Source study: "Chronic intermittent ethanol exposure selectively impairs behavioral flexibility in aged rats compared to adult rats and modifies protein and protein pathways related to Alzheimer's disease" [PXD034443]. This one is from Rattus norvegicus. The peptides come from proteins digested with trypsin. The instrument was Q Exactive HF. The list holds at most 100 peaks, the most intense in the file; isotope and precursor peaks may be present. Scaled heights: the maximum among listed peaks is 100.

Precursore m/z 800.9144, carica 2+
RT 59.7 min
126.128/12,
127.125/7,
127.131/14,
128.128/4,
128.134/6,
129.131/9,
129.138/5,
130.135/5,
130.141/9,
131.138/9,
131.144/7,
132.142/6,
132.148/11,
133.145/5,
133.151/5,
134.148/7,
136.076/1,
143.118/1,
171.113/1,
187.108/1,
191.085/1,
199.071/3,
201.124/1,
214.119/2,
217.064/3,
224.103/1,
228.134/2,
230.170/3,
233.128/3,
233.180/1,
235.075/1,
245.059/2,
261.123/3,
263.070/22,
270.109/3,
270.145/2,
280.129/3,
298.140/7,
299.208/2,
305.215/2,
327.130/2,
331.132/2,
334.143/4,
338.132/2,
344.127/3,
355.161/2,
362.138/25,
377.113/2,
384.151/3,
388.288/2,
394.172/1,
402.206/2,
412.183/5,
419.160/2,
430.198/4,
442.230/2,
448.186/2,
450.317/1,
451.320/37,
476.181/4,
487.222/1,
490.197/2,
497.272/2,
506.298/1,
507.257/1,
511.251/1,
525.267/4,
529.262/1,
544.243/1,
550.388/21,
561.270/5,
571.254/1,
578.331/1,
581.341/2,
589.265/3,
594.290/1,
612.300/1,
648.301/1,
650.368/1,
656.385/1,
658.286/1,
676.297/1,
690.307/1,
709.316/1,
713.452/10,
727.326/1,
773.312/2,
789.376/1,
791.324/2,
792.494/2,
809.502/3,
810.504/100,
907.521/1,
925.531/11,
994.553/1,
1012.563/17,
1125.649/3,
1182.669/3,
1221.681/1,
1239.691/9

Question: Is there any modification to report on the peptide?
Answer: Yes, the following: oxidation on M1 and a TMTpro tag on K12.

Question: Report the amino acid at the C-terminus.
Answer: Lysine, K.

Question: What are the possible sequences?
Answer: M[Oxidation]DVGGLSDPYVK[TMTpro]
Confidence in the match: firm, 99%

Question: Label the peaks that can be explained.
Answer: 126.128 -> reporter ion, 127.125 -> reporter ion, 127.131 -> reporter ion, 128.128 -> reporter ion, 128.134 -> reporter ion, 129.131 -> reporter ion, 129.138 -> reporter ion, 130.135 -> reporter ion, 130.141 -> reporter ion, 131.138 -> reporter ion, 131.144 -> reporter ion, 132.142 -> reporter ion, 132.148 -> reporter ion, 133.145 -> reporter ion, 133.151 -> reporter ion, 134.148 -> reporter ion, 136.076 -> immonium Y, 143.118 -> int. GL-CO, 171.113 -> int. GL, 199.071 -> b2-CH4SO, 201.124 -> int. LS, 214.119 -> int. VGG, 228.134 -> int. GGL, 233.128 -> int. PY-CO, 235.075 -> a2, 245.059 -> b2-H2O, 261.123 -> int. PY, 263.070 -> b2, 298.140 -> b3-CH4SO, 305.215 -> intact tag, 334.143 -> a3, 344.127 -> b3-H2O, 355.161 -> b4-CH4SO, 362.138 -> b3, 412.183 -> b5-CH4SO, 419.160 -> b4, 448.186 -> a5, 451.320 -> y1, 476.181 -> b5, 525.267 -> b6-CH4SO, 550.388 -> y2, 561.270 -> a6, 571.254 -> b6-H2O, 589.265 -> b6, 612.300 -> b7-CH4SO, 648.301 -> a7, 658.286 -> b7-H2O, 676.297 -> b7, 713.452 -> y3, 727.326 -> b8-CH4SO, 773.312 -> b8-H2O, 791.324 -> b8, 792.494 -> y4-H2O, 810.504 -> y4, 907.521 -> y5-H2O, 925.531 -> y5, 994.553 -> y6-H2O, 1012.563 -> y6, 1125.649 -> y7, 1182.669 -> y8, 1221.681 -> y9-H2O, 1239.691 -> y9

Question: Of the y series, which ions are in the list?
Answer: y1, y2, y3, y4, y5, y6, y7, y8 and y9.

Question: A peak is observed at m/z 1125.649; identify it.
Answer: m/z 1125.649 is y7: the last 7 residues (LSDPYVK), charge 1+.

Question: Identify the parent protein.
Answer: Synaptotagmin-5 (Syt5, P47861), residues 269 to 280; the same sequence is also encoded elsewhere (other genes: 2).

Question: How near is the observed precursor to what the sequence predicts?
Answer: Theory gives m/z 800.9142; the error is then +0.2 ppm.